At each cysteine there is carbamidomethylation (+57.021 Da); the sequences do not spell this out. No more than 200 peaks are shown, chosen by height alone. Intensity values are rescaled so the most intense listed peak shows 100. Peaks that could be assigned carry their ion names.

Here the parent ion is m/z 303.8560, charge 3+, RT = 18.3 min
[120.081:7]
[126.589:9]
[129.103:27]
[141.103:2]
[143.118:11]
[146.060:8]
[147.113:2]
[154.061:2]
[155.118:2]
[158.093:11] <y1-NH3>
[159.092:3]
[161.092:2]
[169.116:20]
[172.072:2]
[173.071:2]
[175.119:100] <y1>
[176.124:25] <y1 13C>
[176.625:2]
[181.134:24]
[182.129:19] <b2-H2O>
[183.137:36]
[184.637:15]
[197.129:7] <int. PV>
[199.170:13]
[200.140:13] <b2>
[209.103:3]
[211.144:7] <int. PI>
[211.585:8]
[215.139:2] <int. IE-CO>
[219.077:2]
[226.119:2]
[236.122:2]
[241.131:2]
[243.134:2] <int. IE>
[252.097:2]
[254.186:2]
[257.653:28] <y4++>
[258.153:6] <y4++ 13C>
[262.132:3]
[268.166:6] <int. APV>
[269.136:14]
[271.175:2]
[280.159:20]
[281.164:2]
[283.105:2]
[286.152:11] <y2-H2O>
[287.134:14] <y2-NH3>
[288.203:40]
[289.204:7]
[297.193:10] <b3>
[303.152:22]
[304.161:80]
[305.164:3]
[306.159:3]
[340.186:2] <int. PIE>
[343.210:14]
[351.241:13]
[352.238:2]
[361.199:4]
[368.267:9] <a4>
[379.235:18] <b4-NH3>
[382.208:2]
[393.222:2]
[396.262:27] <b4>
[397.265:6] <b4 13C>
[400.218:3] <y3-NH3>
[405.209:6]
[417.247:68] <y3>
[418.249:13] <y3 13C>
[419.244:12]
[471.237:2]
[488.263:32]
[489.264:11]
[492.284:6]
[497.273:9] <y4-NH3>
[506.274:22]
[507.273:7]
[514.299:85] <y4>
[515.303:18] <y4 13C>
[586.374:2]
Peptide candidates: {"KAPVPIER": "99%"}
Modifications: none; Intensity explained: 49%; Backbone bonds with an ion: 5 of 7; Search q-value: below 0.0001; Protein match: ParB, chromosome partitioning protein ParB (parB, Q57AK0); Species: Brucella abortus; Neutral mass: 908.546 Da; Order taken from the database: K1-A2, I6-E7

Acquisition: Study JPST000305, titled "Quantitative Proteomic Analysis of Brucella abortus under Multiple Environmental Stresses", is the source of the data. The sample under study is from Brucella abortus. Protease used: trypsin. Measurements were performed with Q Exactive as the instrument.